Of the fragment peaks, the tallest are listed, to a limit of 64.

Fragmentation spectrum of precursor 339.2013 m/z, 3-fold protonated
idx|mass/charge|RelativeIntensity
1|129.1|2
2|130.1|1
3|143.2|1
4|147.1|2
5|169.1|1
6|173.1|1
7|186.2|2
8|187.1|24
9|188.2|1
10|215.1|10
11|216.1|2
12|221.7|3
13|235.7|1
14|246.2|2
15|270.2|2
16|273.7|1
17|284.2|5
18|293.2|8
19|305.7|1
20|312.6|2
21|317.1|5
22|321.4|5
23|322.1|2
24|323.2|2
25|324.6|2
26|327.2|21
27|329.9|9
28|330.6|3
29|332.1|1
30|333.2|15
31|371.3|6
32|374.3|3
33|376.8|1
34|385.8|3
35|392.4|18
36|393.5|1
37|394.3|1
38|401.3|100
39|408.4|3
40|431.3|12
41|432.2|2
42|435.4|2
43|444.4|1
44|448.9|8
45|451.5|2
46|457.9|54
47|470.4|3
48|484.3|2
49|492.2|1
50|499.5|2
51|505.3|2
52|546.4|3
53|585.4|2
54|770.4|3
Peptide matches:
  TLRVDGGAVK: 0.99
Molecular formula: C43H78N14O14; Monoisotopic mass: 1014.5822 Da; Error: -0.1 ppm; Share of listed intensity explained: 77%; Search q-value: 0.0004; Taxon: Bacillus subtilis; Measured neutral mass: 1014.582 Da; Residues whose order the peaks leave open: none
Peak annotations: 186.2: b3^2+, 187.1: a2, 215.1: b2, 284.2: b5-18^2+, 293.2: b5^2+, 317.1: y3, 323.2: y7^2+, 333.2: prec-18^3+, 371.3: b3, 374.3: y4, 385.8: b8^2+, 392.4: y8-18^2+, 401.3: y8^2+, 431.3: y5, 432.2: y5 isotope, 435.4: b9^2+, 448.9: y9-18^2+, 457.9: y9^2+, 470.4: b4, 546.4: y6, 770.4: b8

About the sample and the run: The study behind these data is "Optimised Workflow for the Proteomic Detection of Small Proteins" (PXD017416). The analysed material came from Bacillus subtilis subsp. subtilis str. 168. The digesting enzyme was trypsin. Frag. method: CID. Expect fragment mass errors of up to 0.5 m/z.